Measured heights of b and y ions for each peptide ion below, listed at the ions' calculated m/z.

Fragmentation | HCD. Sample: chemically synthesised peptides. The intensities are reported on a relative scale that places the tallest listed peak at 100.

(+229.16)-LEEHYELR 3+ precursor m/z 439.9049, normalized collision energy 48
175.119 69 y1
288.203 61 y2
343.254 87 b1
359.188 3 y5++
369.703 3 b4++
417.246 18 y3
472.297 100 b2
580.309 24 y4
601.339 31 b3
717.368 2 y5
738.398 2 b4

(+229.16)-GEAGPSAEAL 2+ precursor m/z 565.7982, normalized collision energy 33
132.102 43 y1
203.139 73 y2
287.192 3 b1
332.182 3 y3
416.234 15 b2
487.271 27 b3
544.293 100 b4
587.304 1 y6
641.346 1 b5
728.378 85 b6
799.415 91 b7
928.457 84 b8
999.494 16 b9

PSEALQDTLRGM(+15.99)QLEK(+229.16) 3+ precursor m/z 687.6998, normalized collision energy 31
185.092 40 b2
314.135 33 b3
376.276 27 y1
385.172 60 b4
498.256 20 b5
505.318 20 y2
553.813 7 y7++
610.355 7 y8++
618.402 13 y3
626.314 7 b6
660.879 40 y9++
718.392 67 y10++
782.422 100 y11++
838.964 67 y12++
874.482 53 y13++
939.004 40 y14++
950.518 47 y6
982.520 67 y15++

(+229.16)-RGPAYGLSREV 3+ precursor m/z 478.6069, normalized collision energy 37
118.086 11 y1
193.639 17 b1++
202.119 3 y3++
222.150 15 b2++
247.129 2 y2
270.676 5 b3++
306.195 15 b4++
386.271 5 b1
387.727 12 b5++
403.230 20 y3
412.219 2 y7++
416.237 42 b6++
443.293 2 b2
472.779 45 b7++
490.262 42 y4
516.295 33 b8++
594.346 79 b9++
603.346 22 y5
611.383 7 b4
660.367 100 y6
823.431 36 y7
831.467 6 b6
894.468 11 y8
944.552 2 b7
991.521 9 y9
1031.583 2 b8
1048.542 7 y10

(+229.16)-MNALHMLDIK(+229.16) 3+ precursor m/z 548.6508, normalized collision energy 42
361.211 11 b1
376.276 50 y1
398.720 40 b5++
464.241 4 b6++
475.254 37 b2
489.360 57 y2
493.289 2 y6++
546.291 100 b3
578.296 4 b8++
604.387 29 y3
659.375 99 b4
717.471 21 y4
796.434 4 b5
848.511 11 y5
985.570 1 y6

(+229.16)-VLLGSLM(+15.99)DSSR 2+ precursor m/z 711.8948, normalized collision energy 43
175.119 46 y1
262.151 12 y2
329.239 81 b1
349.183 100 y3
442.323 56 b2
464.210 13 y4
555.407 25 b3
612.428 23 b4
699.460 36 b5
812.544 11 b6
981.467 2 y9

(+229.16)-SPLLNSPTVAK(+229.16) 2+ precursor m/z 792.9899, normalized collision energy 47
317.202 100 b1
376.276 50 y1
414.255 10 b2
447.313 48 y2
527.339 51 b3
546.381 15 y3
640.423 18 b4
647.429 5 y4
744.482 16 y5
754.466 12 b5
831.514 5 y6
841.498 4 b6
945.557 2 y7